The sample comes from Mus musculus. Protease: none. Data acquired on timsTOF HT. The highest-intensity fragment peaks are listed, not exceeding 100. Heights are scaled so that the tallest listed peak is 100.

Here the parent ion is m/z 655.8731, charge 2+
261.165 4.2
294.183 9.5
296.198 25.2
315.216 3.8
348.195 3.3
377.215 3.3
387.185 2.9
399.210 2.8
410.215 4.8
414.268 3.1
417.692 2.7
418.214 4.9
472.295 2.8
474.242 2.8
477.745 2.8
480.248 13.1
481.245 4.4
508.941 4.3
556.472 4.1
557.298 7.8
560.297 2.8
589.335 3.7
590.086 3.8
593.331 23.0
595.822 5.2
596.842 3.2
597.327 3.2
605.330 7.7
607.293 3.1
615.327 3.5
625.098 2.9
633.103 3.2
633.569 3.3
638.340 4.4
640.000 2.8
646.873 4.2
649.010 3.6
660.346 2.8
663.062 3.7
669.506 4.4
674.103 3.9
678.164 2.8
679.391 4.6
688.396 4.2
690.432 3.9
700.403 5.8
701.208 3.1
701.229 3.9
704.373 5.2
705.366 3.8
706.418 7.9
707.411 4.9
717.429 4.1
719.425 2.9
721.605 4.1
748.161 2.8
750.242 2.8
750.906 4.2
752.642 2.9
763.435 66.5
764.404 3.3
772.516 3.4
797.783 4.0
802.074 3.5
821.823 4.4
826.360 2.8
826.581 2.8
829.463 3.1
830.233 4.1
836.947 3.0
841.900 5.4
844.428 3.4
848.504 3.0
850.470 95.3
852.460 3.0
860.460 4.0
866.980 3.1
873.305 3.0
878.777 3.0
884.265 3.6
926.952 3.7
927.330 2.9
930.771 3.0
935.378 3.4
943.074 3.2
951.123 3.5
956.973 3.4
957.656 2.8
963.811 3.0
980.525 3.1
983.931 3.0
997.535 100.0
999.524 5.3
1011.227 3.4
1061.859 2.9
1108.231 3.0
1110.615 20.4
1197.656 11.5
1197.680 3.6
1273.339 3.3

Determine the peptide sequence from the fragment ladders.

Charge 2+ and m/z 655.8731 put the neutral mass of the precursor at 1309.732 Da.

y ladder, read from the C-terminal end, beginning with water plus a proton (19.018):
y2 294.183: +275.165 = a gap that could be F + K
y 480.248: +186.065 = a gap that could be W, or A + D, or E + G
y 593.331: +113.083 = L/I
y 706.418: +113.087 = L/I
y 763.435: +57.017 = G
y 850.470: +87.035 = S
y 997.535: +147.065 = F
y 1110.615: +113.080 = L/I
y 1197.656: +87.041 = S
Step from the final y ion to the whole peptide (MH+): 113.08 = L/I

That gives LSLFSGLL[gap 186.065][gap 275.165]; these steps do not settle the rest. Any L could be I.

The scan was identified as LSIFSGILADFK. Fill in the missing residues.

186.065 = AD (calculated 186.064)
275.165 = FK (calculated 275.163)
Whole peptide: calculated 1309.728 Da, measured 1309.732.

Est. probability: 0.99
Fragment assignments:
* 294.183 = y2+ +FK
* 480.248 = y4+ +AD
* 593.331 = y5+ +L
* 706.418 = y6+ +I
* 763.435 = y7+ +G
* 850.470 = y8+ +S
* 997.535 = y9+ +F
* 1110.615 = y10+ +I
* 1197.656 = y11+ +S
* 605.330 = b6+
* 688.396 = y6-H2O+
* 980.525 = y9-NH3+
* 296.198 = b3-H2O+
* 700.403 = b7-H2O+
* 646.873 = p-H2O++
* 348.195 = int. SIF